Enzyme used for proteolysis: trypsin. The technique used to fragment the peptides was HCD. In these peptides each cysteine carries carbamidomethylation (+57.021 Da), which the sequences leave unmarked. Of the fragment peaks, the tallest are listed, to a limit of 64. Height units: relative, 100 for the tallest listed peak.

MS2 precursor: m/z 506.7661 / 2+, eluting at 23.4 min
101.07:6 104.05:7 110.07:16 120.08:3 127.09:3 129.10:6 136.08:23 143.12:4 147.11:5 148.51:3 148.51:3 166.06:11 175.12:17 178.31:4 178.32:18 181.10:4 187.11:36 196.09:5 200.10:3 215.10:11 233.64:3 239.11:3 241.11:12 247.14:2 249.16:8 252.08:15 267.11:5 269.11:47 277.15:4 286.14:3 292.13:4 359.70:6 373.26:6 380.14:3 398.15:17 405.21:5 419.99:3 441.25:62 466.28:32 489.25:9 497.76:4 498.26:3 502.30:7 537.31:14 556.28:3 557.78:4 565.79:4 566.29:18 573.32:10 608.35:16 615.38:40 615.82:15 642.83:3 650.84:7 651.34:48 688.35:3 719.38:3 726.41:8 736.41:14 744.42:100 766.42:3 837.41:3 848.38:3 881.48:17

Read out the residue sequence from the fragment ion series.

Precursor at m/z 506.7661 and 2+, hence neutral mass 1011.518 Da.

For the y series, read from the C-terminus and start from water plus a proton (19.018):
y1 175.12: +156.10 = R
y3 373.26: +198.14 = a gap consistent with V + V
y4 502.30: +129.04 = E
y5 615.38: +113.08 = L/I
y6 744.42: +129.04 = E
y7 881.48: +137.06 = H
The gap from the last y ion to the whole peptide (MH+) is 131.04, which corresponds to M

b series | from N-terminus | start H+ (1.007):
b2 269.11: +268.10 = a gap that fits H + M (order open)
b3 398.15: +129.04 = E

That gives MHELE[198.14 Da]R; these steps do not settle the rest. L = Leu or Ile.

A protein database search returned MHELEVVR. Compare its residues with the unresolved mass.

The gap of 198.14 is VV, calculated 198.137.
Whole peptide: calculated 1011.517 Da, measured 1011.518.

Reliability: 99%
Fragment matches:
| m/z | ion |
|---|---|
| 175.12 | y1 |
| 373.26 | y3 |
| 502.30 | y4 |
| 615.38 | y5 |
| 744.42 | y6 |
| 881.48 | y7 |
| 441.25 | y7++ |
| 269.11 | b2 |
| 398.15 | b3 |
| 726.41 | y6-H2O |
| 380.14 | b3-H2O |
| 241.11 | a2 |
| 497.76 | parent-H2O++ |
| 498.26 | parent-NH3++ |
| 239.11 | internal HE-CO |
| 267.11 | internal HE |
| 104.05 | imm. M |
| 110.07 | imm. H |
Probable second peptide in the scan: LYQAAPPPR/2 at m/z 506.78, with b2 277.15, b3 405.21, y4 466.28, y5 537.31, y6 608.35, y7 736.41